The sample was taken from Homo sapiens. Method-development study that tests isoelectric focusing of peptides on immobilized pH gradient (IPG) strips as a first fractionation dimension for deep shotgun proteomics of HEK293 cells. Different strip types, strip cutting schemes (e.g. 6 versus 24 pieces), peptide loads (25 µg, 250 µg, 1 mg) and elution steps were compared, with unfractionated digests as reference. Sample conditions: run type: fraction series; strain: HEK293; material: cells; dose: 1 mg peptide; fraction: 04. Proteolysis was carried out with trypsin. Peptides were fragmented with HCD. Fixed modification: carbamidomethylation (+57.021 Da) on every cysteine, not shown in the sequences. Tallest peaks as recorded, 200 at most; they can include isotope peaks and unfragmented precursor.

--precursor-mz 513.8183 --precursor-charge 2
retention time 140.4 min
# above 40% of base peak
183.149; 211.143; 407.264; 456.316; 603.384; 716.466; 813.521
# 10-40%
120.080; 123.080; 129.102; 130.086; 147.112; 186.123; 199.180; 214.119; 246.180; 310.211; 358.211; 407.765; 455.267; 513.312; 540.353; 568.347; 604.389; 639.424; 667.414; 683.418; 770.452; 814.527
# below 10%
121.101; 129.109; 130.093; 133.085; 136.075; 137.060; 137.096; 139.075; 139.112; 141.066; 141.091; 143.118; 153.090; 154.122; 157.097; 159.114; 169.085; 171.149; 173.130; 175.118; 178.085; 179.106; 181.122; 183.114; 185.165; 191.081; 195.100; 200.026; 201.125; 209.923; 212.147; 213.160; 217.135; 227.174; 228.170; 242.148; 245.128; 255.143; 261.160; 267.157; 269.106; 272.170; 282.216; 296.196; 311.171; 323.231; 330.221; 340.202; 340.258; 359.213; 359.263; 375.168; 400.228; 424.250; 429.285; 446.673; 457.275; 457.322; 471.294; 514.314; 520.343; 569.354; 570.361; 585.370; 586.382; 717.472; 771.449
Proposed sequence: [Carbamyl]-GLPLFPLVK
Reliability: high
Other possibilities: nothing close
Modified residues: carbamylation on the N-terminus
Elemental formula: C51H83N11O11
Monoisotopic mass: 1025.6274 Da
Mass error: -5.2 ppm
Matched intensity: 78%
From protein: Insulin-degrading enzyme (IDE, P14735)
Location: 1001-1009
Protein's organism: Homo sapiens
Order not shown by the fragments: G1-L2
Ions assigned: 120.08 imm(F), 129.10 y1-H2O, 130.09 y1-NH3, 147.11 y1, 183.15 int(LP-CO), 185.17 int(LV-CO), 186.12 a2, 211.14 int(LP), 212.15 int(LP) isotope, 213.16 int(LV), 214.12 b2, 217.14 int(FP-CO), 228.17 y2-H2O, 245.13 int(FP), 246.18 y2, 261.16 int(LF), 310.21 int(PLV), 311.17 b3, 358.21 int(PLF), 359.21 int(PLF) isotope, 359.26 y3, 407.26 y7++, 407.77 y7++ isotope, 424.25 b4, 455.27 int(PLFP), 456.32 y4, 457.32 y4 isotope, 471.29 int(LPLF), 568.35 int(PLFPL), 569.35 int(PLFPL) isotope, 603.38 y5, 604.39 y5 isotope, 667.41 int(PLFPLV), 716.47 y6, 717.47 y6 isotope, 813.52 y7, 814.53 y7 isotope